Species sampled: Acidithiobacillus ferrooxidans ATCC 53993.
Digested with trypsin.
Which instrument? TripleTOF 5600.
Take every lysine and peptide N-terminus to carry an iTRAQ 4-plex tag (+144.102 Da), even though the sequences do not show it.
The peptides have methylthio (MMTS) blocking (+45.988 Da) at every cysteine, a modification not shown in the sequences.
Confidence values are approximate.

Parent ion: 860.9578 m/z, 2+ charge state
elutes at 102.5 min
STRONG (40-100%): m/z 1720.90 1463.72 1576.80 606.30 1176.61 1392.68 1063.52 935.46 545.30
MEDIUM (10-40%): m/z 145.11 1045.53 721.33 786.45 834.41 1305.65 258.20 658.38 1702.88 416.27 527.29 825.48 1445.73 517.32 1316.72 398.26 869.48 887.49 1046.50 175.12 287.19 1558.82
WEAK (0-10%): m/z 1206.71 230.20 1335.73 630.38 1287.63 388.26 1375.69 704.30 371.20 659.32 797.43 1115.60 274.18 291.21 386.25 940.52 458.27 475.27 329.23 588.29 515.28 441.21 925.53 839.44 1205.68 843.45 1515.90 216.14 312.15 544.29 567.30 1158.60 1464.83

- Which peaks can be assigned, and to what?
  - 175.12: y1 +R
- 475.27: y4 +SNV
- 606.30: y5 +M
- 721.33: y6 +D
- 834.41: y7 +I
- 935.46: y8 +T
- 1063.52: y9 +Q
- 1176.61: y10 +L
- 1305.65: y11 +E
- 1392.68: y12 +S
- 1463.72: y13 +A
- 258.20: b1 +I
- 329.23: b2 +A
- 416.27: b3 +S
- 545.30: b4 +E
- 658.38: b5 +L
- 786.45: b6 +Q
- 887.49: b7 +T
- 1115.60: b9 +ID
- 371.20: y3-NH3
- 588.29: y5-H2O
- 704.30: y6-NH3
- 1046.50: y9-NH3
- 1158.60: y10-H2O
- 1287.63: y11-H2O
- 398.26: b3-H2O
- 527.29: b4-H2O
- 869.48: b7-H2O
- 230.20: a1
- 388.26: a3
- 1720.90: prec
- 145.11: whole tag

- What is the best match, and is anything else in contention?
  {"IASELQTIDMSNVR": 0.99}

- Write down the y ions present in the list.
  y1, y4, y5, y6, y7, y8, y9, y10, y11, y12 and y13.

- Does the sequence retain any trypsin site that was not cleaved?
  Missed cleavages: none.

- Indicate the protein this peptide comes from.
  Heterodisulfide reductase subunit B (DN052_09280, A0A2W1K1P5), residues 241 to 254.

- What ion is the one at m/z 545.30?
  The ion b4 accounts for m/z 545.30: the first 4 residues (IASE), charge 1+.